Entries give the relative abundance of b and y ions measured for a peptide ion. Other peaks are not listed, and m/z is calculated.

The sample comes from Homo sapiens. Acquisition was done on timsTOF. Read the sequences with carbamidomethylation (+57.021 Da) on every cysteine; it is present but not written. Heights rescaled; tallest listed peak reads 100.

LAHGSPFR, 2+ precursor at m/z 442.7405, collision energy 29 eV
BEGIN PEAKS
322.187 : 65 y(2)
563.294 : 68 y(5)
700.353 : 100 y(6)
771.390 : 44 y(7)
END PEAKS

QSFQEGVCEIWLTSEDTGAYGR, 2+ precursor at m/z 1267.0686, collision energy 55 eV
BEGIN PEAKS
395.204 : 61 y(3)
491.225 : 90 b(4)
620.267 : 97 b(5)
624.310 : 81 y(6)
739.337 : 68 y(7)
776.357 : 100 b(7)
868.380 : 61 y(8)
955.412 : 84 y(9)
1056.459 : 62 y(10)
1169.543 : 62 y(11)
1355.623 : 49 y(12)
END PEAKS

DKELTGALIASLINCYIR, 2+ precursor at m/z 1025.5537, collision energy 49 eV
BEGIN PEAKS
244.129 : 54 b(2)
373.172 : 34 b(3)
486.256 : 9 b(4)
587.304 : 45 b(5)
715.362 : 100 b(7)
725.340 : 33 y(5)
828.446 : 57 b(8)
838.424 : 40 y(6)
941.530 : 7 b(9)
951.508 : 43 y(7)
1012.567 : 7 b(10)
1038.540 : 42 y(8)
1099.599 : 46 b(11)
1109.577 : 58 y(9)
1335.745 : 16 y(11)
1463.804 : 28 y(13)
1564.852 : 28 y(14)
END PEAKS

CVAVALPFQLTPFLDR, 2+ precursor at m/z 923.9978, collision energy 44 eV
BEGIN PEAKS
260.106 : 49 b(2)
331.143 : 65 b(3)
403.230 : 100 y(3)
430.212 : 47 b(4)
501.249 : 61 b(5)
614.333 : 34 b(6)
647.351 : 97 y(5)
748.399 : 36 y(6)
861.483 : 66 y(7)
986.513 : 25 b(9)
989.541 : 17 y(8)
1136.610 : 19 y(9)
1233.663 : 46 y(10)
1346.747 : 75 y(11)
1417.784 : 30 y(12)
1587.889 : 47 y(14)
END PEAKS

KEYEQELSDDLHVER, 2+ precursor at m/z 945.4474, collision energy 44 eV
BEGIN PEAKS
258.145 : 79 b(2)
304.162 : 61 y(2)
403.230 : 56 y(3)
540.289 : 77 y(4)
550.251 : 55 b(4)
653.373 : 60 y(5)
768.400 : 59 y(6)
807.352 : 100 b(6)
883.427 : 22 y(7)
920.436 : 44 b(7)
1083.543 : 85 y(9)
1122.495 : 56 b(9)
1212.585 : 38 y(10)
1340.644 : 50 y(11)
1350.606 : 49 b(11)
END PEAKS

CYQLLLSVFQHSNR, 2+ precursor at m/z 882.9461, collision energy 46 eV
BEGIN PEAKS
324.101 : 54 b(2)
452.160 : 37 b(3)
565.244 : 100 b(4)
887.448 : 7 y(7)
974.480 : 43 y(8)
1087.564 : 21 y(9)
END PEAKS

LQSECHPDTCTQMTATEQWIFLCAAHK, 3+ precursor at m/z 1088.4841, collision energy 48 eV
BEGIN PEAKS
242.150 : 40 b(2)
329.182 : 42 b(3)
423.718 : 77 y(7)++
586.277 : 70 y(5)
699.361 : 15 y(6)
729.293 : 25 b(12)++
787.893 : 37 y(13)++
846.429 : 20 y(7)
959.513 : 100 y(8)
1145.592 : 20 y(9)
1152.970 : 29 b(19)++
1273.651 : 7 y(10)
1490.640 : 19 b(25)++
1503.741 : 34 y(12)
1511.651 : 62 y(25)++
END PEAKS

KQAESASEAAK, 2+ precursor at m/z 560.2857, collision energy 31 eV
BEGIN PEAKS
289.187 : 100 y(3)
457.241 : 68 b(4)
505.262 : 87 y(5)
576.299 : 61 y(6)
615.310 : 38 b(6)
663.331 : 8 y(7)
792.373 : 49 y(8)
831.384 : 50 b(8)
863.411 : 17 y(9)
902.421 : 52 b(9)
991.469 : 72 y(10)
END PEAKS

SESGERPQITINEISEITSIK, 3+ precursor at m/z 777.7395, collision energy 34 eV
BEGIN PEAKS
448.277 : 69 y(4)
567.306 : 92 y(10)++
646.279 : 80 b(6)
656.828 : 79 b(12)++
674.372 : 71 y(12)++
690.403 : 62 y(6)
721.350 : 85 b(13)++
777.435 : 100 y(7)
777.892 : 84 b(14)++
871.390 : 22 b(8)
885.929 : 63 b(16)++
890.519 : 61 y(8)
984.474 : 68 b(9)
1058.068 : 29 y(19)++
1133.605 : 35 y(10)
1198.606 : 93 b(11)
END PEAKS

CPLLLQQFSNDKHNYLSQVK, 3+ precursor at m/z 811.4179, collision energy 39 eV
BEGIN PEAKS
369.213 : 53 y(6)++
371.175 : 69 b(3)
461.272 : 58 y(4)
484.259 : 15 b(4)
558.812 : 18 y(9)++
597.343 : 98 b(5)
616.325 : 72 y(10)++
716.863 : 100 y(12)++
725.401 : 37 b(6)
737.419 : 21 y(6)
853.460 : 24 b(7)
854.426 : 63 y(14)++
918.455 : 74 y(15)++
974.997 : 44 y(16)++
1031.539 : 45 y(17)++
1088.081 : 43 y(18)++
END PEAKS

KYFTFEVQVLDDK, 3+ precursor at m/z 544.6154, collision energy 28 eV
BEGIN PEAKS
292.166 : 18 b(2)
359.193 : 19 y(6)++
377.167 : 15 y(3)
439.234 : 22 b(3)
490.251 : 4 y(4)
522.263 : 7 b(8)++
540.282 : 100 b(4)
589.319 : 37 y(5)
687.350 : 15 b(5)
717.378 : 18 y(6)
816.393 : 17 b(6)
915.461 : 7 b(7)
1340.673 : 2 y(11)
END PEAKS